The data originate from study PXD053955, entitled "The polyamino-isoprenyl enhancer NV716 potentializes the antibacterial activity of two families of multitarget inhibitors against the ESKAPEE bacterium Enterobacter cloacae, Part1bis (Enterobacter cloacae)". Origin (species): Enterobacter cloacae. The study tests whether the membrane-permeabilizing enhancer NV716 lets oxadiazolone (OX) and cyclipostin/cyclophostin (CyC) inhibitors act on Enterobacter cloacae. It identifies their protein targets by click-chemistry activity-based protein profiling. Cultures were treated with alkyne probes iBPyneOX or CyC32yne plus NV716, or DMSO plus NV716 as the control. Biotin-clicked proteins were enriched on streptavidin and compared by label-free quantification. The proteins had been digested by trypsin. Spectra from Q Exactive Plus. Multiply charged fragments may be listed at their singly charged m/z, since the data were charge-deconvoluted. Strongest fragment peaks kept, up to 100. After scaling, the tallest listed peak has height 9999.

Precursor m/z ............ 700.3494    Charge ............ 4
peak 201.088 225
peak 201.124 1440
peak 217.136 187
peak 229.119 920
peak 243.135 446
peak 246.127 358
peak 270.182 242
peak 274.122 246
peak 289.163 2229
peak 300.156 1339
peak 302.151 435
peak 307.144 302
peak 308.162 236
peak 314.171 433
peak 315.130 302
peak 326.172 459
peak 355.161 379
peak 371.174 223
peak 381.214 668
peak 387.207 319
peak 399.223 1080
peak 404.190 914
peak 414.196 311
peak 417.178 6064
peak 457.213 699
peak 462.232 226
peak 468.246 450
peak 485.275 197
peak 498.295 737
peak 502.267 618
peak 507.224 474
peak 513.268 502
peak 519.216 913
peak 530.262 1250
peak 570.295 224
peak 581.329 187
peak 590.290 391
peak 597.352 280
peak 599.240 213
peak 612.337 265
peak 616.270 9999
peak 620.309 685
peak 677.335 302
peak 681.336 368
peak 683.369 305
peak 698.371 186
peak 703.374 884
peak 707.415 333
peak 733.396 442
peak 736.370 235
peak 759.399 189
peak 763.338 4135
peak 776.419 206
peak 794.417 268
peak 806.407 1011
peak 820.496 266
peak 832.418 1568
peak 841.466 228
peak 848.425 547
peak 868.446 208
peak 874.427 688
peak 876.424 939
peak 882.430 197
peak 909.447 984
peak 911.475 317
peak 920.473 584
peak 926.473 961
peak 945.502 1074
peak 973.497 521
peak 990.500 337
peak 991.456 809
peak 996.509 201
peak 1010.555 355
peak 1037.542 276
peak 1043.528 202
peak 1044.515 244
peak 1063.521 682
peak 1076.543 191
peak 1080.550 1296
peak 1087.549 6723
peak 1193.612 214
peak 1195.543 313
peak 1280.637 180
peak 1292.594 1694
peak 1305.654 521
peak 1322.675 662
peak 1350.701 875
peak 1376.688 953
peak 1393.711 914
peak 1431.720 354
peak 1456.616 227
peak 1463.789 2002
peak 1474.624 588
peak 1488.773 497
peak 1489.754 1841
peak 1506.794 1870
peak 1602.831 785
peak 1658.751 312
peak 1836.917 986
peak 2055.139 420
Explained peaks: y2 = 289.163, y3 = 404.190, y4 = 519.216, y5 = 616.270, y6 = 763.338, y7 = 876.424, y8 = 991.456, y10 = 1195.543, y11 = 1292.594, b8 = 681.336, b9 = 794.417, b10 = 909.447, b11 = 1080.550, b13 = 1322.675, b14 = 1393.711, b15 = 1506.794, y5-17 = 599.240, b11-17 = 1063.521, b13-17 = 1305.654, b14-17 = 1376.688, b15-18 = 1488.773, EA internal = 201.088, LD-28 internal = 201.124, LD internal = 229.119, LE internal = 243.135, PGF internal = 302.151, LEA internal = 314.171, PGFD internal = 417.178, K[Carbamyl]LEA internal = 485.275, PGFDI internal = 530.262, PGFDIF internal = 677.335
Best candidate: GLGHTGGTLDK[Carbamyl]LEAIPGFDIFPDDNR
Reliability: 0.90
Could also be: -
Modifications: carbamylation on K11 | Precursor mass error: +0.5 ppm | Explained intensity: 51% | Cleavages seen: 15 of 25 | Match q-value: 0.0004 | Observed mass: 2797.368 Da | Stretches of unproven order: G1-T8, L12-E13, G17-F18, N25-R26